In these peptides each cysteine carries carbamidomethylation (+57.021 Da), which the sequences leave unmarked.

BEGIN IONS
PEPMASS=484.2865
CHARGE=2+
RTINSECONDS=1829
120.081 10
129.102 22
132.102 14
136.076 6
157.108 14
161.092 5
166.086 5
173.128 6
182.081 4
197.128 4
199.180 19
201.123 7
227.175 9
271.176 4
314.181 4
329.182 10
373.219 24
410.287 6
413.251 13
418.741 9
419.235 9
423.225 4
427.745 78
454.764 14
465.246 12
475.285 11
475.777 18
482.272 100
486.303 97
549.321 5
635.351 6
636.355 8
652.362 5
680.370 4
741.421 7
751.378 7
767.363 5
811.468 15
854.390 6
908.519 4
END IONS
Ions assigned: 132.102 y1 | 486.303 y4 | 811.468 y7 | 482.272 b4 | 680.370 b6 | 418.741 b7^2 | 271.176 y2-NH3 | 465.246 b4-NH3 | 475.285 p-H2O^2 | 475.777 p-NH3^2 | 423.225 internal PLDP
Candidate: RPLDPTRL
P(correct): 0.99
Runners-up: none in contention
Modifications: none
Formula: C42H74N14O12
Monoisotopic mass: 966.5611 Da
Protein match: Eukaryotic translation initiation factor 4 gamma 1 (EIF4G1, Q04637)
Position in protein: 650-657
Organism: Homo sapiens
Observed mass: 966.558 Da

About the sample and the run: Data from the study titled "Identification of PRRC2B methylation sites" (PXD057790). The sample was obtained from Homo sapiens. The study asks whether arginines in the RG-rich regions of the human RNA-binding protein PRRC2B are methylated. HA-tagged PRRC2B was immunoprecipitated from transfected HEK 293T cells, digested with chymotrypsin and analysed by LC-MS/MS to map methylated arginines. Recorded for this sample: strain: HEK 293T; extract: chymotrypsin digest. Digested with chymotrypsin. Fragmentation was carried out by HCD, with Q Exactive as the instrument.